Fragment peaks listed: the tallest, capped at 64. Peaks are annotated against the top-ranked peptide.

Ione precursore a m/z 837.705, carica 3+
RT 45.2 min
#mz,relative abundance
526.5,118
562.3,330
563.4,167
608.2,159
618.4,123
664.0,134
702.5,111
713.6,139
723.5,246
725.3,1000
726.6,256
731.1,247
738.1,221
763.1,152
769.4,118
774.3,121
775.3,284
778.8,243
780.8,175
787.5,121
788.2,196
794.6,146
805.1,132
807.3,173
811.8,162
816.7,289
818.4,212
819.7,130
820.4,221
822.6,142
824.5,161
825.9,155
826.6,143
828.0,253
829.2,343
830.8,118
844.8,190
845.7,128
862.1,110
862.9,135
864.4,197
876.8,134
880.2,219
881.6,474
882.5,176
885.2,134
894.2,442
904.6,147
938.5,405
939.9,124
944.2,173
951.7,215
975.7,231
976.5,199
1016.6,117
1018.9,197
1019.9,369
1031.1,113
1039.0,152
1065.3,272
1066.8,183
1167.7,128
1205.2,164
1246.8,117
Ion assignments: 562.3 = y6, 725.3 = y7, 824.5 = y8, 881.6 = y9, 938.5 = y10, 780.8 = y15 2+, 822.6 = b7, 1167.7 = b10, 723.5 = b12 2+, 787.5 = b13 2+, 844.8 = b15 2+, 894.2 = b16 2+, 975.7 = b17 2+, 882.5 = y9 13C
Possible identities:
* LDM[Oxidation]VPHLETDMM[Oxidation]QGGVYGSGGER 55%
* LDM[Oxidation]VPHLETDM[Oxidation]MQGGVYGSGGER 40%
Source protein: A-kinase anchor protein 8-like (AKAP8L, Q9ULX6); Observed mass: 2510.093 Da

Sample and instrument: The sample was sourced from Homo sapiens. Digestion protease: trypsin. Instrument: LTQ Orbitrap Velos (fragmentation by CID). Expect fragment mass errors of up to 0.5 m/z.